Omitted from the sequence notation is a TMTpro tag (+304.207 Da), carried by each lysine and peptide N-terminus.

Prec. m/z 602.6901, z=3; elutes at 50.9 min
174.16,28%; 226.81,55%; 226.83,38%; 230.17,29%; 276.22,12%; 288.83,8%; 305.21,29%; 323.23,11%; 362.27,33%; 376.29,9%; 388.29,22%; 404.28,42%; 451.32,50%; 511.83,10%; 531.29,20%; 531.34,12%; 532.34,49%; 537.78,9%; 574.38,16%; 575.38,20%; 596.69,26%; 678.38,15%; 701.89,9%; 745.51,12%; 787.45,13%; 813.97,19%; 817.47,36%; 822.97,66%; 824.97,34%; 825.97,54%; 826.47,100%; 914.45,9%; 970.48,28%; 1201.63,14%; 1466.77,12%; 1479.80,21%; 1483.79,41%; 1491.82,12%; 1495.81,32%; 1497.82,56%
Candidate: VKGEW(+31.99)DK, probability 0.85 or none of these, probability 0.15
Mods: dioxidation on W5
Elemental formula: C63[13C]21H135N13[15N]6O23
Monoisotopic mass: 1805.0505 Da
Precursor error: -1.1 ppm
Share of listed intensity explained: 20%
Cleavages seen: 4 of 6
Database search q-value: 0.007
Measured neutral mass: 1805.048 Da
What each peak is: {"y1": 451.32, "y5": 970.48, "y6²⁺": 701.89, "b1": 404.28, "b4²⁺": 511.83, "b6²⁺": 678.38, "a1": 376.29, "precursor-H2O³⁺": 596.69, "cleaved tag": 305.21}

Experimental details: Protease: trypsin. Spectra from Orbitrap Fusion Lumos.